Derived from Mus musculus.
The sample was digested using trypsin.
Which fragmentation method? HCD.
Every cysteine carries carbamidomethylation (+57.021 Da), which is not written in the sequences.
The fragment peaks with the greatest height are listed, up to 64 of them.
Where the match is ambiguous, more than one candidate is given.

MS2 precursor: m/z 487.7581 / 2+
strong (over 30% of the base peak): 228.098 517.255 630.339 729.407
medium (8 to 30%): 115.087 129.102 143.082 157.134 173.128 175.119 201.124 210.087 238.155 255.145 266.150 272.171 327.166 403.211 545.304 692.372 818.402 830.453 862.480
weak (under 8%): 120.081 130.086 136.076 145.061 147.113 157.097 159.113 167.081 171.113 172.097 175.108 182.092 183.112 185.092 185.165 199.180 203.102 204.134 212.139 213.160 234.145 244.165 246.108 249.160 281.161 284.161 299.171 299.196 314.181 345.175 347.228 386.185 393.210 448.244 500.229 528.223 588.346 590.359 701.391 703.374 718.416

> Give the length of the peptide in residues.
8 residues.

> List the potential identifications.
{"(carb)-TTVINMPR": "90%"}

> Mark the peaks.
y5 (630.339), y4 (517.255), b2-H2O (228.098), y6 (729.407), y2-NH3 (255.145), y2 (272.171), y7 (830.453), b3-H2O (327.166), TV-CO internal (173.128), y1 (175.119), TV internal (201.124), y3 (403.211), VI-CO internal (185.165), y4-NH3 (500.229), b2 (246.108), b3 (345.175), b1 (145.061), y3-NH3 (386.185), VI internal (213.160), TV-H2O internal (183.112)

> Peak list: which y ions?
y1, y2, y3, y4, y5, y6 and y7.

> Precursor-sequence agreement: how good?
By calculation the m/z is 487.7580, which means an error of +0.1 ppm.